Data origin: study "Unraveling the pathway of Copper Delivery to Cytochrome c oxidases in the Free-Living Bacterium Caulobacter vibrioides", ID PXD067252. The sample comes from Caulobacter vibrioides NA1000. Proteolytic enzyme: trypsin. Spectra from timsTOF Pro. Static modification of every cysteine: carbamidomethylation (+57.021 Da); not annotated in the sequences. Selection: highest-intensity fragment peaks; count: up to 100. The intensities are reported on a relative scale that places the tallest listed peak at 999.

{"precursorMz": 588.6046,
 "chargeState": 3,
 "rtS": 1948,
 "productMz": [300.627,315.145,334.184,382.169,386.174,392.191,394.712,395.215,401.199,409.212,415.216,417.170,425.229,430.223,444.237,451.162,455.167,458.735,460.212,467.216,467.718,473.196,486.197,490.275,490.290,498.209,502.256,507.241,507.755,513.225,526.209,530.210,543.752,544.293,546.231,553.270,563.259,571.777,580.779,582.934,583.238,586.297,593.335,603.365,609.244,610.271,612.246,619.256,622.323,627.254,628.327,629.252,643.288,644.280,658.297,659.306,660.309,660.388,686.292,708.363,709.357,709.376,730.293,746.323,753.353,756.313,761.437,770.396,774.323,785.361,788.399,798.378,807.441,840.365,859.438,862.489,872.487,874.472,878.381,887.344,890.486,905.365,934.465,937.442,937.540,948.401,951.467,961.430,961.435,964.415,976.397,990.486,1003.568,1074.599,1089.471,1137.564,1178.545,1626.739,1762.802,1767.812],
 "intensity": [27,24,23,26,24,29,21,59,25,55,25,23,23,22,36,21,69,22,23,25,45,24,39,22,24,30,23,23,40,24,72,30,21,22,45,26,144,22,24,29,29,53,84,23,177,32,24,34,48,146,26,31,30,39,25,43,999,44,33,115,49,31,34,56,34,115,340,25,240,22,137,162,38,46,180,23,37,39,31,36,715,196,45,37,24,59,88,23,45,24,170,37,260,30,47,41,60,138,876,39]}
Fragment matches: y4+ = 563.259, y5+ +P = 660.309, y6+ +K = 788.399, y6++ = 394.712, y7+ +A = 859.438, y7++ = 430.223, y8+ +M = 990.486, y9+ +F = 1137.564, y13++ = 785.361, y14+ +G = 1626.739, b4+ = 455.167, b5+ +A = 526.209, b6+ +T = 627.254, b7+ +F = 774.323, b8+ +M = 905.365, b9+ +A = 976.397, y4-NH3+ = 546.231, y5-NH3+ = 643.288, y6-H2O+ = 770.396, b6-H2O+ = 609.244, b7-H2O+ = 756.313, b8-H2O+ = 887.344, b10-H2O++ = 543.752, a5+ = 498.209, a7+ = 746.323, a9+ = 948.401, p-NH3+++ = 582.934, internal PWSD = 486.197
Sequence: HGMEATFMAKPWSDR (99%)
PTMs: none | Backbone bonds with an ion: 10 of 14 | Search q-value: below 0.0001 | Organism: Caulobacter vibrioides | Residues the ladder does not order: M3-E4, W12-R15
Likely also present: TAIETGITELK (2+), giving b4+ = 415.216, y4+ = 490.290, y6+ = 660.388, y7+ = 761.437, y8+ = 890.486, y9+ = 1003.568, y10+ = 1074.599